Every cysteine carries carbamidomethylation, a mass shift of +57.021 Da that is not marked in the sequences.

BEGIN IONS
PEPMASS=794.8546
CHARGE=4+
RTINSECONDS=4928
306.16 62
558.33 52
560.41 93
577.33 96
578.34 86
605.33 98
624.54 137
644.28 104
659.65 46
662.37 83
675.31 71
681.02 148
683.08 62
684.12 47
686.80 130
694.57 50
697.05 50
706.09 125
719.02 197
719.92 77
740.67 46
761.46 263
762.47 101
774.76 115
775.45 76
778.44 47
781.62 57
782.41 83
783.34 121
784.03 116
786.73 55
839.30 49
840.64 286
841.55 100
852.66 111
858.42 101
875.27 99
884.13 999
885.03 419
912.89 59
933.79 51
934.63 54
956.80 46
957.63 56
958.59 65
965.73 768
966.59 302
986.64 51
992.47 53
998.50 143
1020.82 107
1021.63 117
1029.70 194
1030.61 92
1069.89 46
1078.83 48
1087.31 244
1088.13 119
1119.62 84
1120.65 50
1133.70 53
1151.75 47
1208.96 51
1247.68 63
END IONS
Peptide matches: {"ALKEYGVNEDQYSNEDEM[+15.9949]FQLVHDMR": "90%", "ALKEYGVNEDQYSNEDEMFQLVHDM[+15.9949]R": "5%"}
These differ only in where the modification sits.
Formula: C135H202N36O49S2; Precursor error: +0.9 ppm; Bonds covered: 12 of 25; Protein's organism: Staphylococcus aureus; Measured neutral mass: 3175.389 Da; Order not fixed by the main ion series: A1-Y5, E15-V22, H23-D24, M25-R26
Annotated peaks (best match): 306.16 y2; 558.33 y4; 560.41 b10++; 577.33 a5; 605.33 b5; 624.54 b11++; 644.28 b6-H2O or y15+++; 662.37 b6; 686.80 y16+++; 706.09 b12++; 719.02 y11++ or y17-H2O+++; 761.46 b7; 762.47 b7 iso1; 783.34 y12++; 840.64 y13++; 858.42 b8-NH3 or y21+++; 884.13 y14++; 965.73 y15++; 986.64 b9-H2O; 1029.70 y16++; 1087.31 y17++; 1119.62 b10; 1120.65 b10 iso1; 1151.75 y18++; 1247.68 b11

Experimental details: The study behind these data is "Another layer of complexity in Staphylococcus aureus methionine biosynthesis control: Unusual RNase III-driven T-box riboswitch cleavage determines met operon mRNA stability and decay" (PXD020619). Source organism: Staphylococcus aureus subsp. aureus str. Newman. Recorded for this sample: strain: Newman; material: cells; medium: chemically defined medium without methionine; treatment: methionine addition after methionine deprivation; dose: 10 mM methionine; time: 60 min after methionine addition; method: Orbitrap Elite, label-free. The proteins underwent trypsin digestion. Fragmentation by CID. Fragment tolerance: 0.5 m/z.